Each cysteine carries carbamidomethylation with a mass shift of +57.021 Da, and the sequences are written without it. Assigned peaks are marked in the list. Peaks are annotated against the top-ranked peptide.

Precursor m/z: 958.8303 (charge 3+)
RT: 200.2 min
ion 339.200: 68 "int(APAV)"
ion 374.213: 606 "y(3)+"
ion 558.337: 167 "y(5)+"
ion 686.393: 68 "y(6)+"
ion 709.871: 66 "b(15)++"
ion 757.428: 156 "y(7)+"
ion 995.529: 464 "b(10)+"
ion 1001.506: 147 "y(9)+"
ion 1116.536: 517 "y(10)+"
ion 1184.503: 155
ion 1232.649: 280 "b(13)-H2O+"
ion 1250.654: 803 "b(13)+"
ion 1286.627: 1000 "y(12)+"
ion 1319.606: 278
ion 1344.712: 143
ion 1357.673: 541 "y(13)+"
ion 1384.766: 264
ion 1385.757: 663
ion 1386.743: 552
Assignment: IGFAVAHAIDPSAPAVAGLDDEAQALAQR, probability 0.90
Mods: none
Chemical formula: C126H200N36O41
Monoisotopic mass: 2873.4672 Da
Precursor mass error: +0.7 ppm
Intensity explained: 70%
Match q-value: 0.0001
Protein: NADH-quinone oxidoreductase subunit G (nuoG, Q88FH2)
Order not shown by the fragments: I1-D10, P11-A13, P14-A15, G18-L19, D21-E22, A25-L26, A27-R29

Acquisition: The material is from Pseudomonas putida KT2440. Recorded for this sample: strain: PaW85 (KT2440 isogenic); material: whole cells; genotype: rluA deletion; medium: M9 glucose + casamino acids; time: mid-log phase. Digestion was done with trypsin. Instrument = LTQ Orbitrap XL.